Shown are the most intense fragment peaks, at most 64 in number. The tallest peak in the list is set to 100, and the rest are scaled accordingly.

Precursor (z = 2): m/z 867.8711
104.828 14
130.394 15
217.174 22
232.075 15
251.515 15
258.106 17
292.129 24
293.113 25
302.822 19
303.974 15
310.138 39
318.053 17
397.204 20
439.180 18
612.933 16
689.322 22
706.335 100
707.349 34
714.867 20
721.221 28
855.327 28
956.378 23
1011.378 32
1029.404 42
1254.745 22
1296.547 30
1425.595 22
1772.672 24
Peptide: QITSYGETC(mmts)PGLEQY
Match confidence: 0.90
PTMs: methylthio (MMTS) blocking on C9
Bonds covered: 5 of 14
Taxon: Homo sapiens
Peptide ends: one end was not made by the enzyme
Peak identities:
258.106,internal EQ
292.129,y2-H2O+
293.113,y2-NH3+
310.138,y2+
397.204,internal PGLE
439.180,y3+
706.335,y6+
855.327,y7+
956.378,y8+
1011.378,b9-H2O+
1029.404,b9+
1296.547,b12+
1425.595,b13+

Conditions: This one is from Homo sapiens. The study introduces a peroxisome-targeted 3XHA epitope tag (PEROXO-Tag) and an anti-HA immunoprecipitation workflow for rapid isolation of peroxisomes from HEK293T cells, characterised by proteomics. The digest was prepared with trypsin. Run on Q Exactive HF-X.